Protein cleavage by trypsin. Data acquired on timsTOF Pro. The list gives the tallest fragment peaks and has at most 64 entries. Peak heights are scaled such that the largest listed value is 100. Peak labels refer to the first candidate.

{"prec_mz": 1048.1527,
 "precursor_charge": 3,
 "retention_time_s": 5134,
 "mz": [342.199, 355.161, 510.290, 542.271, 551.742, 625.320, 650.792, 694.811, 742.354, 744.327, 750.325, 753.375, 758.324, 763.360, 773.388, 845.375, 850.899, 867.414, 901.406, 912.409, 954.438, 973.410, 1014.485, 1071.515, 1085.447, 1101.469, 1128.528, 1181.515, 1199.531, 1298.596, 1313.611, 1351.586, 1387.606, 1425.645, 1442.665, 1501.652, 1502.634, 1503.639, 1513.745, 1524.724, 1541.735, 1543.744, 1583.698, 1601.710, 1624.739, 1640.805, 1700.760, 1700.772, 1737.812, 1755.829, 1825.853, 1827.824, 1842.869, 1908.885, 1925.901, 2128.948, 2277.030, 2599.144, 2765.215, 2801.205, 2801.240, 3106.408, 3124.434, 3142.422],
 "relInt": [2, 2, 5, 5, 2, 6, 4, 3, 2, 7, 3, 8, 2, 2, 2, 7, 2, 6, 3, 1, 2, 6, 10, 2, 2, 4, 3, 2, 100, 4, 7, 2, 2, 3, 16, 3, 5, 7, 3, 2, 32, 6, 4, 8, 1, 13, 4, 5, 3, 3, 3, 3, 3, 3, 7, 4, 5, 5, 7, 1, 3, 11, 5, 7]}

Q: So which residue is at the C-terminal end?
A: Arginine (R)

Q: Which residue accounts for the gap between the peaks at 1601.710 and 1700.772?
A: For a gap of 99.062, the match is valine (V), with residue mass 99.068.

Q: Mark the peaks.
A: 342.199 = b3; 355.161 = PQE internal; 510.290 = b5; 542.271 = y4; 551.742 = y9(2+); 625.320 = b6; 650.792 = y11(2+); 744.327 = y6; 753.375 = b7; 845.375 = y7; 850.899 = y15(2+); 867.414 = b8; 1014.485 = b9; 1071.515 = b10; 1085.447 = y9-NH3; 1128.528 = b11; 1181.515 = y10-H2O; 1199.531 = y10; 1387.606 = y12; 1425.645 = b13-NH3; 1442.665 = b13; 1502.634 = y13; 1503.639 = y13+i; 1513.745 = a14; 1524.724 = b14-NH3; 1541.735 = b14; 1583.698 = y14-H2O; 1601.710 = y14; 1640.805 = b15; 1700.772 = y15; 1737.812 = b16-H2O; 1755.829 = b16; 1825.853 = b17-NH3; 1842.869 = b17; 1925.901 = b18-H2O; 2128.948 = y19; 2801.240 = y25; 3142.422 = precursor

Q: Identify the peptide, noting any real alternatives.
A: LDLPADQNFGGWQVVDSTPQETSDGYFR
How sure: very high

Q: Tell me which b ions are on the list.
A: b3, b5, b6, b7, b8, b9, b10, b11, b13, b14, b15, b16 and b17.

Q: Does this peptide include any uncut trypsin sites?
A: No site was missed.

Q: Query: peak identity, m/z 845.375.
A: The signal at m/z 845.375 corresponds to y7, namely the last 7 residues (TSDGYFR), charge 1+.